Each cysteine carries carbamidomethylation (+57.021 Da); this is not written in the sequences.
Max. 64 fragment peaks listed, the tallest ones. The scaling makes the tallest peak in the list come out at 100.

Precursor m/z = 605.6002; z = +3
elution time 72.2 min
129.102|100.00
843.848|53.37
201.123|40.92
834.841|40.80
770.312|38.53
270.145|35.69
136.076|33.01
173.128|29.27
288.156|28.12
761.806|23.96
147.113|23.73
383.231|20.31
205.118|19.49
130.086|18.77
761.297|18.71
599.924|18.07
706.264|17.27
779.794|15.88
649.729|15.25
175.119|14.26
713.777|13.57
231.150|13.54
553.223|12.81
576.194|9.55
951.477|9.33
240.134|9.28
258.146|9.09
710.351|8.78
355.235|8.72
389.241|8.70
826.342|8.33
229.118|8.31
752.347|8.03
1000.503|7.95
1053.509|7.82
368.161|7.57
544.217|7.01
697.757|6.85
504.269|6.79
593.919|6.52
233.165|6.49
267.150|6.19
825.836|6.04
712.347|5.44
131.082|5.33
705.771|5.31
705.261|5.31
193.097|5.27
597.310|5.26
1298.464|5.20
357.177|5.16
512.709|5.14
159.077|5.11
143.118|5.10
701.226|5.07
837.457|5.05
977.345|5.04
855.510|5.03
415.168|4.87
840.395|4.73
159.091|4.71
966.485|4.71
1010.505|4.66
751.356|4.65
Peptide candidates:
1. KFGYVDFESAEDLEK, carrying a calcium ion in place of two protons (+37.947 Da) at an undetermined site (prob. 90%)
Measured neutral mass: 1813.779 Da
What each peak is:
129.102  y1-H2O
130.086  y1-NH3
131.082  int(SA-CO)
136.076  Imm-Y
147.113  y1
159.077  int(SA)
201.123  int(DL-CO)
229.118  int(DL)
258.146  y2-H2O
368.161  int(FGY)
389.241  y3
504.269  y4
512.709  b8(2+)
544.217  y9-H2O(2+)
553.223  y9(2+)
599.924  parent-NH3(3+)
705.261  b12-NH3(2+)
710.351  b6
713.777  b12(2+)
761.806  b13-NH3(2+)
825.836  b14-H2O(2+)
826.342  b14-H2O(2+) 13C
834.841  b14(2+)
840.395  b7-NH3
843.848  y14(2+)

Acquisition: The sample was prepared from Homo sapiens. The study examines how H3.3K27M oncohistones drive CREB5/ID1 expression to sustain stem-like states in diffuse intrinsic pontine glioma cells, and how CREB5 cooperates with BRG1. Flag-tag immunoprecipitation coupled with mass spectrometry was used to identify interaction partners of a Flag-tagged bait, compared with an empty-vector control. Sample conditions: material: anti-Flag immunoprecipitate from whole-cell lysate; extract: Flag affinity pull-down, SDS-PAGE gel bands. Digestion enzyme: trypsin. Data were collected with HCD fragmentation on Q Exactive HF.